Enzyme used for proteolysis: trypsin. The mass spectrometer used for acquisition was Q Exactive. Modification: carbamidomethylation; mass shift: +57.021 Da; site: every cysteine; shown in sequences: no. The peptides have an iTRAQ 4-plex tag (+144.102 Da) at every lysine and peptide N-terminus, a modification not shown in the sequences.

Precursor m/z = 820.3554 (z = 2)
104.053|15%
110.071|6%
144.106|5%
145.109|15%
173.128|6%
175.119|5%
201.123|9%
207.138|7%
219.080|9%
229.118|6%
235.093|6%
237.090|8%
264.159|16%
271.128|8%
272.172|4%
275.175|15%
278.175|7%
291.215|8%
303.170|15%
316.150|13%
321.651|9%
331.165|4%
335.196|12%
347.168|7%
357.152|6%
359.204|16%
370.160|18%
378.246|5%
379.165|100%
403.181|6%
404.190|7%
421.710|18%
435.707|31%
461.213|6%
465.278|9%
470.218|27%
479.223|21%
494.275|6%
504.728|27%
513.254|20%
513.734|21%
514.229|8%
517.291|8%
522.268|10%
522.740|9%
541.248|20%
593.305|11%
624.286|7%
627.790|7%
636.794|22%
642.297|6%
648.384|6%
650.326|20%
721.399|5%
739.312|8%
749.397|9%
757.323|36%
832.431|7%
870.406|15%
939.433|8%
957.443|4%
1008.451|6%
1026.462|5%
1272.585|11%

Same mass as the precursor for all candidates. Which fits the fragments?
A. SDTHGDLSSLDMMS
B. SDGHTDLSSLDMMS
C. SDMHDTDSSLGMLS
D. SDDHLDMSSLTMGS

SDGHTDLSSLDMMS, option B. In terms of matched b and y ions, the counts are 11 for A, 13 for B, 1 for C and 2 for D.

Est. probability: 0.99
Ions assigned: {"104.053": "imm. M", "110.071": "imm. H", "145.109": "whole tag", "219.080": "y2-H2O", "237.090": "y2", "316.150": "internal-DLS", "347.168": "b2", "403.181": "internal-DLSS", "404.190": "b3", "435.707": "b7++", "470.218": "b8-H2O++", "479.223": "b8++", "513.254": "a4", "513.734": "b9-H2O++", "522.740": "b9++", "541.248": "b4", "624.286": "b5-H2O", "627.790": "b11-H2O++", "636.794": "b11++", "642.297": "b5", "739.312": "b6-H2O", "757.323": "b6", "870.406": "b7", "939.433": "b8-H2O", "957.443": "b8", "1026.462": "b9-H2O", "1272.585": "b11"}